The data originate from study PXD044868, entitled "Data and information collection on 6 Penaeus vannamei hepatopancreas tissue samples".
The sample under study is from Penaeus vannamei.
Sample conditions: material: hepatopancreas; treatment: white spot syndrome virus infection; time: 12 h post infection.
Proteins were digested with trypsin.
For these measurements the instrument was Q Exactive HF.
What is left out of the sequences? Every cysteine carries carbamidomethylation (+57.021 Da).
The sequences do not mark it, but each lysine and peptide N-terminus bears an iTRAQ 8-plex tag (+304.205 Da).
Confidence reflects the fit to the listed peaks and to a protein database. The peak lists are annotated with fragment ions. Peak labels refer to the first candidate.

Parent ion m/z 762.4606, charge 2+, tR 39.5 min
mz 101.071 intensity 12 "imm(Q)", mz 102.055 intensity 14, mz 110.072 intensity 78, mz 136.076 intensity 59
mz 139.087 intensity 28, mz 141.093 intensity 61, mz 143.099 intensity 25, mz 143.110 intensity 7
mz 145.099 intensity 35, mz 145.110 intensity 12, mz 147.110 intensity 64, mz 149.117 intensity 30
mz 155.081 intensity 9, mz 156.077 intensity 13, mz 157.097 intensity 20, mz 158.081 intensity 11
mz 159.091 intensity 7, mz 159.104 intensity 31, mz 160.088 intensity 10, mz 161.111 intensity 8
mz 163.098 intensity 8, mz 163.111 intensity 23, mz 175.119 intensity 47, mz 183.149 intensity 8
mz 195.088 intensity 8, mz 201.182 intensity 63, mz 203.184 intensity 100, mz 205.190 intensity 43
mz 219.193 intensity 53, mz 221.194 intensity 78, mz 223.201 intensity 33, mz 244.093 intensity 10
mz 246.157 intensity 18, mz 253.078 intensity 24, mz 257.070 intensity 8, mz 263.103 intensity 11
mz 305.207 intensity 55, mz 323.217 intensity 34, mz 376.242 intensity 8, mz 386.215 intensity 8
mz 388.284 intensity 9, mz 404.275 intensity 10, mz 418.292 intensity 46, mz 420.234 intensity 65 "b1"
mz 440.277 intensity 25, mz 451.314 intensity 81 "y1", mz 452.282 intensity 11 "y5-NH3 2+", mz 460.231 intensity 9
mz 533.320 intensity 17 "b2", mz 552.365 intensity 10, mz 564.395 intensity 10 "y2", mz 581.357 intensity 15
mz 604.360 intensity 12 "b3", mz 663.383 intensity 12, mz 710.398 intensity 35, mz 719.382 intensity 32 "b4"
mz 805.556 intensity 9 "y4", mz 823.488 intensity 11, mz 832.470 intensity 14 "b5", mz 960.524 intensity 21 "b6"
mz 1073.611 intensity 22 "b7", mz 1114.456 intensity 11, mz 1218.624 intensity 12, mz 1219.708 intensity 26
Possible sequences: {"DIADLQIK": 0.99}
Molecular formula: C54[13C]14H118N16[15N]2O20 | Calculated monoisotopic mass: 1522.9180 Da | Precursor error: -7.5 ppm | Explained intensity: 18% | Protein match: Cadherin domain-containing protein (C7M84_013426, A0A423SW38) | Location: 161-168 | Taxon: Penaeus vannamei | Residues whose order the peaks leave open: none